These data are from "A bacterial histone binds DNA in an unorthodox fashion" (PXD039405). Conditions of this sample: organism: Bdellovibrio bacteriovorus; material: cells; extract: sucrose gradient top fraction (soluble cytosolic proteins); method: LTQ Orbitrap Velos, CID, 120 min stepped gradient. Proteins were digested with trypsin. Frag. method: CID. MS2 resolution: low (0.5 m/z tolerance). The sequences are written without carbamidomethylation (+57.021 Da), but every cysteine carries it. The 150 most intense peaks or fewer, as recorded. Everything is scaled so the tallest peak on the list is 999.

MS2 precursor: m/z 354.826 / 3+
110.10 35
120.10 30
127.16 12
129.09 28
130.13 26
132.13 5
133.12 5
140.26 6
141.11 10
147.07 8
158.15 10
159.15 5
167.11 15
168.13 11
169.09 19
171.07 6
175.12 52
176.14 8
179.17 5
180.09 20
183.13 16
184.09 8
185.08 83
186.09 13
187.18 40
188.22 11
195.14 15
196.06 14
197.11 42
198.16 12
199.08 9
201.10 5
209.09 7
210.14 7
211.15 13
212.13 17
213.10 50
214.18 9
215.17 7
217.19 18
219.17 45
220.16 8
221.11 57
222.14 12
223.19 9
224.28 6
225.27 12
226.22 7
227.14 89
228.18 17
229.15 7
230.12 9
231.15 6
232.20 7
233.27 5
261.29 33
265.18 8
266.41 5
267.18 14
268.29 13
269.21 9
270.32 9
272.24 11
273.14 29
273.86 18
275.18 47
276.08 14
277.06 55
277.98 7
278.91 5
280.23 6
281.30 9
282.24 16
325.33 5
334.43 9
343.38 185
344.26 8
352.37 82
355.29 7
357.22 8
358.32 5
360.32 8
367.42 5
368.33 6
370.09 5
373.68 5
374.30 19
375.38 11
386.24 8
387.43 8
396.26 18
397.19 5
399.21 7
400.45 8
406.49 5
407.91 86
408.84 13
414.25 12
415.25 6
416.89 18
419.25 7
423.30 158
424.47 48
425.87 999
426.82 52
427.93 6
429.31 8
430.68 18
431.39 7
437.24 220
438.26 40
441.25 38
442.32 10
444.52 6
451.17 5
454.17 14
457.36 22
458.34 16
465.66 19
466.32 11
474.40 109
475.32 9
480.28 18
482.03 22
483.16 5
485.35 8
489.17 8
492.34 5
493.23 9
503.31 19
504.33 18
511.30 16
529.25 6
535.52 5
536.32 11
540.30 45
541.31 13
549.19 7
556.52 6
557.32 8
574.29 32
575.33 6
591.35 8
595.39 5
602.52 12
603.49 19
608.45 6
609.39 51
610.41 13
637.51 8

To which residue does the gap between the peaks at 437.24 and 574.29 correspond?
A residue mass of 137.06, that of histidine (H), matches the observed gap of 137.05.

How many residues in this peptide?
8 amino acid residues.

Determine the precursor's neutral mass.
1061.456 Da, from (m/z − 1.00728) × 3.

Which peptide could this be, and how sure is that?
DPFEHFDR, probability 0.99

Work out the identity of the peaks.
Imm-H 110.10 | Imm-F 120.10 | y(1) 175.12 | a(2) 185.08 | b(2) 213.10 | y(2)-NH3 273.14 | y(5)-H2O^2 343.38 | y(5)^2 352.37 | y(6)^2 425.87 | y(3) 437.24 | y(3) 13C 438.26 | y(7)^2 474.40 | y(4) 574.29 | y(4) 13C 575.33

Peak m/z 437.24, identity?
You are looking at y(3) at m/z 437.24, which corresponds to the last 3 residues (FDR), charge 1+.

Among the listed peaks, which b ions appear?
b2.

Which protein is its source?
Pyridoxine/pyridoxamine 5'-phosphate oxidase (pdxH, Q6MK45, Bdellovibrio bacteriovorus), residues 7 to 14.